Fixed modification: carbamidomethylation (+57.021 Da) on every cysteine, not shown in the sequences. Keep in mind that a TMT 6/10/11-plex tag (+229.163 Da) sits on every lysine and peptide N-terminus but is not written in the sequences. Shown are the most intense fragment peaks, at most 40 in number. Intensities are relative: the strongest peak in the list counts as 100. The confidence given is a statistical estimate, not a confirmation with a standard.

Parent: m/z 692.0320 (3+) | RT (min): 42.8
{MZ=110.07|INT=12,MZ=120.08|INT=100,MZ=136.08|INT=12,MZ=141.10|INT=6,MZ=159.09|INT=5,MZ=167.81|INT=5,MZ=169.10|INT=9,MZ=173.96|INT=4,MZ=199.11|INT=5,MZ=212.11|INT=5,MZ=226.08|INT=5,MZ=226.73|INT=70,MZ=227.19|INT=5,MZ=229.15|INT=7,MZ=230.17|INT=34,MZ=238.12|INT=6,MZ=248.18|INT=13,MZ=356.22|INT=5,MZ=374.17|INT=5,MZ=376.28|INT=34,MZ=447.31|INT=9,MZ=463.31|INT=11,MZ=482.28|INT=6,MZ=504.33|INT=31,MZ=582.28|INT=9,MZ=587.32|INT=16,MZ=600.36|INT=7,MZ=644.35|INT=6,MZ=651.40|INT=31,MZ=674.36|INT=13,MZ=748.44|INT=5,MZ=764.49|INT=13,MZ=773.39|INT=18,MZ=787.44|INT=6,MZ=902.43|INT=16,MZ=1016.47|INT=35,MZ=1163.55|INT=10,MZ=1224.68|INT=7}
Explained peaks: 120.08 F immonium, 230.17 cleaved tag, 376.28 y1, 447.31 y2, 504.33 y3, 587.32 b3, 644.35 b4, 651.40 y4, 764.49 y5, 773.39 b5, 902.43 b6, 1016.47 b7, 1163.55 b8
Candidates, best first:
- EEVGEENFFLFGAK [99%]
Elemental formula: C91[13C]8H146N18[15N]2O28
Matched intensity: 59%
Bond coverage: 11 of 13
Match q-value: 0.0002
Residues the ladder does not order: E1-V3

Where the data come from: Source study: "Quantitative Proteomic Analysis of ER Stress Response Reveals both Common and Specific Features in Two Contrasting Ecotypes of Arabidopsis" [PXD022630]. The sample was obtained from Arabidopsis thaliana. Digested with trypsin. Tandem mass spectra were obtained on Q Exactive by means of HCD fragmentation.